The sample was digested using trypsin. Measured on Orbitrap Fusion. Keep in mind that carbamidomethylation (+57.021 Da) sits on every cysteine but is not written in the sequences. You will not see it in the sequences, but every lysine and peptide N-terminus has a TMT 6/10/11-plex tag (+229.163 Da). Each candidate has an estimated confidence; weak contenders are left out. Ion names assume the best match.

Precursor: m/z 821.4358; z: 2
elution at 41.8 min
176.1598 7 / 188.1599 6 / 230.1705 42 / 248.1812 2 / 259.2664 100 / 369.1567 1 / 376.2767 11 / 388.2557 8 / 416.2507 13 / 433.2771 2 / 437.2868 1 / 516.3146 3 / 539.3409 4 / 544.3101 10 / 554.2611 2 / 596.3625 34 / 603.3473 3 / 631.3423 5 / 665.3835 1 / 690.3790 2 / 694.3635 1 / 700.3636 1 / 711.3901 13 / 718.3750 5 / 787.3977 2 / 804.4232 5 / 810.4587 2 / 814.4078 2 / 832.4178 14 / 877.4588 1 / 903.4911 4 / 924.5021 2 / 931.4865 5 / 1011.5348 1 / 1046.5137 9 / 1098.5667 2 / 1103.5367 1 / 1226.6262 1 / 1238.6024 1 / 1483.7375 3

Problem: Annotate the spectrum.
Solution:
376.2767,y_1
539.3409,y_2
596.3625,y_3
711.3901,y_4
810.4587,y_5
924.5021,y_6
1011.5348,y_7
1098.5667,y_8
1226.6262,y_9
416.2507,b_1
544.3101,b_2
631.3423,b_3
718.3750,b_4
832.4178,b_5
931.4865,b_6
1046.5137,b_7
1103.5367,b_8
694.3635,y_4-NH3
700.3636,b_4-H2O
814.4078,b_5-H2O
388.2557,a_1
516.3146,a_2
603.3473,a_3
690.3790,a_4
804.4232,a_5
903.4911,a_6
230.1705,tag ion

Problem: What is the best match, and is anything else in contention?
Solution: WQSSNVN[Deamidated]GYK
ID confidence: 0.99
Other possibilities: none

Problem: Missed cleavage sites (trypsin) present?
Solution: Count: 0.